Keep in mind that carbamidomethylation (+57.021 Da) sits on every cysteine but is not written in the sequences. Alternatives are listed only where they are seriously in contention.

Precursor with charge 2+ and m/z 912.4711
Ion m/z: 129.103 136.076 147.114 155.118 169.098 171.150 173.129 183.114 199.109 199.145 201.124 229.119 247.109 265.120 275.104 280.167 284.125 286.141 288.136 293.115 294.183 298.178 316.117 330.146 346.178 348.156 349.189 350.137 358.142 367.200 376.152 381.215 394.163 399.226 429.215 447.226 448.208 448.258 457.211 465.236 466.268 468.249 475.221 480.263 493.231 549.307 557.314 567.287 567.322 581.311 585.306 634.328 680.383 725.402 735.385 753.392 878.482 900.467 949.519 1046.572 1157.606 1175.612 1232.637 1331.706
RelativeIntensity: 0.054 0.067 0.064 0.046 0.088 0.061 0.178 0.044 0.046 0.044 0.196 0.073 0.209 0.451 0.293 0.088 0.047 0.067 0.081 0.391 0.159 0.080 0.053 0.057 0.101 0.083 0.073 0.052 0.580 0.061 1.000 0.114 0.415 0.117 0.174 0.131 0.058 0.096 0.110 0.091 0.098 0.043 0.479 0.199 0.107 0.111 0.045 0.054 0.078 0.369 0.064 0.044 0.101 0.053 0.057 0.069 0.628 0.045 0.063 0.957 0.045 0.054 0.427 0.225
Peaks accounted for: y1 +K = 147.114; y2 +F = 294.183; y3 +W = 480.263; y4 +T = 581.311; y5 +V = 680.383; y7 +PT = 878.482; y8 +A = 949.519; y9 +P = 1046.572; y10 +E = 1175.612; y11 +G = 1232.637; y12 +V = 1331.706; b2 +EY = 293.115; b3 +T = 394.163; b4 +V = 493.231; y1-H2O = 129.103; y10-H2O = 1157.606; b2-H2O = 275.104; b3-H2O = 376.152; b4-H2O = 475.221; a2 = 265.120; a4 = 465.236; internal PA = 169.098; internal VV-CO = 171.150; internal TV-CO = 173.129; internal TV-H2O = 183.114; internal PT = 199.109; internal VV = 199.145; internal TV = 201.124; internal PTV-H2O = 280.167; internal GEP = 284.125; internal VGE = 286.141; internal TW = 288.136; internal PTV = 298.178; internal PAPT = 367.200; internal PTVT = 399.226; internal PAPTV = 466.268; internal PTVTW = 585.306; immonium Y = 136.076
Assignment: EYTVVGEPAPTVTWFK, confident, 99%
Modifications: none | Theoretical neutral mass: 1822.9142 Da | Precursor error: +7.4 ppm | Backbone bonds with an ion: 13 of 15 | Neutral mass: 1822.928 Da | Residues whose order the peaks leave open: E1-Y2, P10-T11

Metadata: Origin (species): Homo sapiens. MS/MS fragmentation: HCD.